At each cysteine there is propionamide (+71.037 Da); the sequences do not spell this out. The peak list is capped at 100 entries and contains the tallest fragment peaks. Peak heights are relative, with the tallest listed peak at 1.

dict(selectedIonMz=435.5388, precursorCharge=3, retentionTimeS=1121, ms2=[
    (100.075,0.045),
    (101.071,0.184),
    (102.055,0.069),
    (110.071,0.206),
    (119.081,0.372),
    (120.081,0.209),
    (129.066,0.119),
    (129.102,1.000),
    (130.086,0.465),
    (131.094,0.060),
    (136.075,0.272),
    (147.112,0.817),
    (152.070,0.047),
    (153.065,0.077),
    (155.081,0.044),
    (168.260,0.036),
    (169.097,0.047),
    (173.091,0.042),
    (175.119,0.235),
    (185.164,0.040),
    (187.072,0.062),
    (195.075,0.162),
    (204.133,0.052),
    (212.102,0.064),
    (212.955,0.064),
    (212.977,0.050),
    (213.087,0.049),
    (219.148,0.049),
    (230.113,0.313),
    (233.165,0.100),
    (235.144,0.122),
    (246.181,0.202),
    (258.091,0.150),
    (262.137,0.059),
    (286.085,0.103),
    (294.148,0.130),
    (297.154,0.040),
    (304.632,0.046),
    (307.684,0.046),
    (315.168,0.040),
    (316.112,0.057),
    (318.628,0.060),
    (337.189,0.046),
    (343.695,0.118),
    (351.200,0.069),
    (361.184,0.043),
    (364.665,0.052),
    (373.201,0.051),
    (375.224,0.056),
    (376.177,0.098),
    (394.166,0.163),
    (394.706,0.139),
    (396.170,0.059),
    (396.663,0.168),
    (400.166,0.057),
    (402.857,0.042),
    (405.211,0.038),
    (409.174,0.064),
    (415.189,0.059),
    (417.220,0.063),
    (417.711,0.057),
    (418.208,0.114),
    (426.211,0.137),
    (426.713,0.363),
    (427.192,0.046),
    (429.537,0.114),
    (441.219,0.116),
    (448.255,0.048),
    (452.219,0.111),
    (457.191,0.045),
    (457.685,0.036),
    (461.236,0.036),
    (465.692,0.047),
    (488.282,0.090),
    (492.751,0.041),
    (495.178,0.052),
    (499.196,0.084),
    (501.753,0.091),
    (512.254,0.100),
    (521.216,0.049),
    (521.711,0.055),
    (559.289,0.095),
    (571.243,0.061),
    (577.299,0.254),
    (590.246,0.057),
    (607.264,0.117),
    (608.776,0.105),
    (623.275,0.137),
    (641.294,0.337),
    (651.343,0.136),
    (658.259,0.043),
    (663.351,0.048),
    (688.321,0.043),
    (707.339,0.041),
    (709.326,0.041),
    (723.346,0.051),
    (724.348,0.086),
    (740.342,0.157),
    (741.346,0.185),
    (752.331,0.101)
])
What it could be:
#1 QCVDHYNQVK (0.99)
Modified residues: only the fixed ones
Molecular formula: C55H85N17O18S
Mass error: -2.6 ppm
Matched intensity: 37%
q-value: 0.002
Species: Bos taurus
Annotation: [(101.071, "a1"), (110.071, "imm(H)"), (129.102, "y1-H2O"), (130.086, "y1-NH3"), (136.075, "imm(Y)"), (147.112, "y1"), (246.181, "y2"), (286.085, "b2-NH3"), (318.628, "b5-H2O++"), (394.706, "y6++"), (400.166, "b6-H2O++"), (429.537, "precursor-H2O+++"), (452.219, "y7++"), (488.282, "y4"), (492.751, "y8-H2O++"), (499.196, "b4-H2O"), (501.753, "y8++"), (521.216, "b8-H2O++"), (571.243, "b9-NH3++"), (651.343, "y5")]

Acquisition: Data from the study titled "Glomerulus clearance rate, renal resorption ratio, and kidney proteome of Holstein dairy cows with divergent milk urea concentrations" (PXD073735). Sample: Bos taurus. Recorded for this sample: strain: German Holstein; material: kidney cortex and medulla; medium: total mixed ration, 15% crude protein. The digest was prepared with trypsin. The measurements were made on Q Exactive HF.